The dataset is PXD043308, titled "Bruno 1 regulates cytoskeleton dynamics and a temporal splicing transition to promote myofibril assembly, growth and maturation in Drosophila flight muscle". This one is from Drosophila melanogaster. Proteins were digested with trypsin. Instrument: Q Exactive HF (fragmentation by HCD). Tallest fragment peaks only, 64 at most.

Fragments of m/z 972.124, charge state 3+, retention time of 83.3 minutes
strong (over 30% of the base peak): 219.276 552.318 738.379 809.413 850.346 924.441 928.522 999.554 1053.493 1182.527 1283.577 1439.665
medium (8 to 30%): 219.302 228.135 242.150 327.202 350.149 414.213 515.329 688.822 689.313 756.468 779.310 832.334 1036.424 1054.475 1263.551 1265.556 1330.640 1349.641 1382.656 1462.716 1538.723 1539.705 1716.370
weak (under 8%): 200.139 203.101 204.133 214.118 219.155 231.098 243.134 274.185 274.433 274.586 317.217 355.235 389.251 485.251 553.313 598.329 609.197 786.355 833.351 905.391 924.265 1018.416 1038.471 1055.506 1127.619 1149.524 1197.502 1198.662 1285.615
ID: M[+15.9949]SMQDGIAWLNLVGVTEEDAGEYTLR
Estimated probability: 60%
Other candidates: MSM[+15.9949]QDGIAWLNLVGVTEEDAGEYTLR (prob. 40%)
From protein: Stretchin-Mlck, isoform R (Strn-Mlck, A1ZA73)
Precursor neutral mass: 2913.350 Da
Annotation (first sequence): internal LN-CO = 200.139; internal TE-CO = 203.101; internal LN = 228.135; internal TE = 231.098; internal GIA = 242.150; internal NLV = 327.202; y3 = 389.251; internal WLN = 414.213; internal AWLN = 485.251; y4 = 552.318; b5 = 609.197; y6 = 738.379; b7 = 779.310; y7 = 809.413; b8-H2O = 832.334; b8 = 850.346; y8 = 924.441; b9-H2O = 1018.416; b9 = 1036.424; y9 = 1053.493; b10 = 1149.524; y10 = 1182.527; b11 = 1263.551; y11-H2O = 1265.556; y11 = 1283.577; y12 = 1382.656; y13 = 1439.665; y14 = 1538.723